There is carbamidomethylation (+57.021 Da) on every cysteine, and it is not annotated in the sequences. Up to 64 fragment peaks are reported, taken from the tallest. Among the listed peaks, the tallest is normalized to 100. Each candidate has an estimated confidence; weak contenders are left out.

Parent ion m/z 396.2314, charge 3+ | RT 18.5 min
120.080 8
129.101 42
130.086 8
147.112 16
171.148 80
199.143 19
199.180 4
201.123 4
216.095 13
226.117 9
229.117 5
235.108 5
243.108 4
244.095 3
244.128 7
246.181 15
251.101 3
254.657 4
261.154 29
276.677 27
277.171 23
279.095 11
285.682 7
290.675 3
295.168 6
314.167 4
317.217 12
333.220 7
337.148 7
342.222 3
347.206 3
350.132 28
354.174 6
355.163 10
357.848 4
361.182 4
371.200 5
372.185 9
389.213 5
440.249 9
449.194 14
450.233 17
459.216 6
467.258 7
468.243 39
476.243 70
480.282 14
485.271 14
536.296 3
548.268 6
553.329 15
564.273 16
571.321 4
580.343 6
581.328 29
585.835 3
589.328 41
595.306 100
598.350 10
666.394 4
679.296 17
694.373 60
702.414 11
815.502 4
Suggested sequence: QDKLILSQNK
Match probability: 0.99
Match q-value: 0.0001; Protein match: FACT complex subunit spt-16 (spt-16, Q9N5R9); Organism: Caenorhabditis elegans; Measured neutral mass: 1185.672 Da; Order not shown by the fragments: Q1-D2
Interpreted peaks: {"y1-H2O": 129.10, "y1-NH3": 130.09, "y1": 147.11, "a2": 216.10, "b2": 244.10, "y2-NH3": 244.13, "y2": 261.15, "b5-H2O 2+": 290.68, "y5 2+": 295.17, "b3-H2O": 354.17, "b3-NH3": 355.16, "y3-H2O": 371.20, "b3": 372.19, "y3": 389.21, "y4-NH3": 459.22, "b4-H2O": 467.26, "b4-NH3": 468.24, "y4": 476.24, "b4": 485.27, "y5-H2O": 571.32, "b5-H2O": 580.34, "b5-NH3": 581.33, "y5": 589.33, "b5": 598.35, "y6": 702.41, "y7": 815.50}

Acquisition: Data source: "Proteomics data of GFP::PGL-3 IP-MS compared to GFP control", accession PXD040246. Material from Caenorhabditis elegans was analysed. Recorded for this sample: material: embryos; treatment: heat stress (26 °C); extract: GFP-Trap immunoprecipitation. Digestion was done with trypsin. Setup: Orbitrap Exploris 480, HCD.